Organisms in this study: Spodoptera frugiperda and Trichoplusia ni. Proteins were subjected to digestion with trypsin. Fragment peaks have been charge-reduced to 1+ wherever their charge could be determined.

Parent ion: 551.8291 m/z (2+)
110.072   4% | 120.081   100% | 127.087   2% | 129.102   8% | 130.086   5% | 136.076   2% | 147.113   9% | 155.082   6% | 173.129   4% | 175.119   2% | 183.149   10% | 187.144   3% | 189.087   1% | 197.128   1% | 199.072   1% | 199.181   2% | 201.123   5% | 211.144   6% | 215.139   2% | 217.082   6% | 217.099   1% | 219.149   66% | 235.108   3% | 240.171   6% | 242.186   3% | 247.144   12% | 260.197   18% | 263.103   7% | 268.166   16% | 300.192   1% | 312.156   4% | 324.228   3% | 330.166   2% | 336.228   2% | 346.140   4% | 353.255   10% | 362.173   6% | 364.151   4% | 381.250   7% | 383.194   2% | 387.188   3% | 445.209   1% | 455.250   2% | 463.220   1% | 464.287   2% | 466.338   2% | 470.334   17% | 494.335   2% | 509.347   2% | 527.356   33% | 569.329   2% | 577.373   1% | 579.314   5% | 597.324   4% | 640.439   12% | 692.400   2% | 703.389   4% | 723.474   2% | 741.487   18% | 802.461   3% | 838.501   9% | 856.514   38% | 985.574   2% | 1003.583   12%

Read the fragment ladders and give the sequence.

In neutral form, the 2+ precursor at m/z 551.8291 has a mass of 1101.644 Da.

y fragments, read from the C-terminus, starting with one water and one proton (19.018):
y1 147.113: +128.095 = K
y2 260.197: +113.084 = L/I
y4 470.334: +210.137 = a gap, perhaps L/I + P
y5 527.356: +57.022 = G
y6 640.439: +113.083 = L/I
y7 741.487: +101.048 = T
y8 856.514: +115.027 = D
y9 1003.583: +147.069 = F
Delta mass, final y ion to intact peptide (MH+): 99.07 = V

We read the b series from the N-terminus, starting from a proton (1.007):
b2 247.144: +246.137 = a gap, perhaps F + V
b3 362.173: +115.029 = D
b4 463.220: +101.047 = T

So far the sequence reads VFDTLG{210.137}LK, with masses in place of the unread parts. I and L are not distinguished.

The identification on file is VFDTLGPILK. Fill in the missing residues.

The gap of 210.137 is PI, calculated 210.137.
Calculated mass 1101.643 Da; observed 1101.644 Da.

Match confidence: 0.99
Annotated peaks: [(120.08, "immonium F"), (127.09, "int GP-CO"), (129.10, "y1-H2O"), (130.09, "y1-NH3"), (147.11, "y1"), (155.08, "int GP"), (183.15, "int PI-CO"), (187.14, "int TL-CO"), (189.09, "int DT-CO"), (197.13, "int TL-H2O"), (199.07, "int DT-H2O"), (211.14, "int PI"), (215.14, "int TL"), (217.08, "int DT"), (219.15, "a2"), (235.11, "int FD-CO"), (242.19, "y2-H2O"), (247.14, "b2"), (260.20, "y2"), (263.10, "int FD"), (268.17, "int LGP"), (312.16, "int DTL-H2O"), (324.23, "int PIL"), (330.17, "int DTL"), (346.14, "int FDT-H2O"), (362.17, "b3"), (364.15, "int FDT"), (381.25, "int LGPI"), (387.19, "int DTLG"), (445.21, "b4-H2O"), (463.22, "b4"), (470.33, "y4"), (527.36, "y5"), (640.44, "y6"), (723.47, "y7-H2O"), (741.49, "y7"), (838.50, "y8-H2O"), (856.51, "y8"), (985.57, "y9-H2O"), (1003.58, "y9")]